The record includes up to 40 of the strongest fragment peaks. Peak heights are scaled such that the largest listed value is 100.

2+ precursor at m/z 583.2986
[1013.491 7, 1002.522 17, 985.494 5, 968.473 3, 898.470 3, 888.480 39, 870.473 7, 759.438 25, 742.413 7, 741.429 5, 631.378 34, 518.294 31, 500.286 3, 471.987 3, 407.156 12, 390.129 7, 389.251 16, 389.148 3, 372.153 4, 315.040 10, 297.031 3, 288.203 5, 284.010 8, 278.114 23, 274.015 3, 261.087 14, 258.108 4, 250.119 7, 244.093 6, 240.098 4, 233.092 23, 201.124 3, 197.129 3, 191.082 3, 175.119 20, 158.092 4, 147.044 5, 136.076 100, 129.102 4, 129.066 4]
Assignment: YNEQIETLR (99%)
PTMs: none
Chemical formula: C50H80N14O18
Mass error: +4.4 ppm
Intensity explained: 83%
Termini: one end was not made by the enzyme
Explained peaks: 136.076 -> imm. Y; 158.092 -> y1-NH3; 175.119 -> y1; 240.098 -> internal EQ-H2O; 244.093 -> internal NE; 250.119 -> a2; 258.108 -> internal EQ; 261.087 -> b2-NH3; 278.114 -> b2; 288.203 -> y2; 372.153 -> internal NEQ; 389.148 -> b3-H2O; 389.251 -> y3; 390.129 -> b3-NH3; 407.156 -> b3; 500.286 -> y4-H2O; 518.294 -> y4; 631.378 -> y5; 741.429 -> y6-H2O; 742.413 -> y6-NH3; 759.438 -> y6; 870.473 -> y7-H2O; 888.480 -> y7; 985.494 -> y8-NH3; 1002.522 -> y8

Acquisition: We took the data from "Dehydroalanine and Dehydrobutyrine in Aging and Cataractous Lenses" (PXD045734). This one is from Homo sapiens. Conditions of this sample: material: lens fiber cells; extract: urea-insoluble fraction; lens region: inner nucleus. Digestion enzyme: trypsin. Spectra were acquired by HCD fragmentation; the instrument was Q Exactive.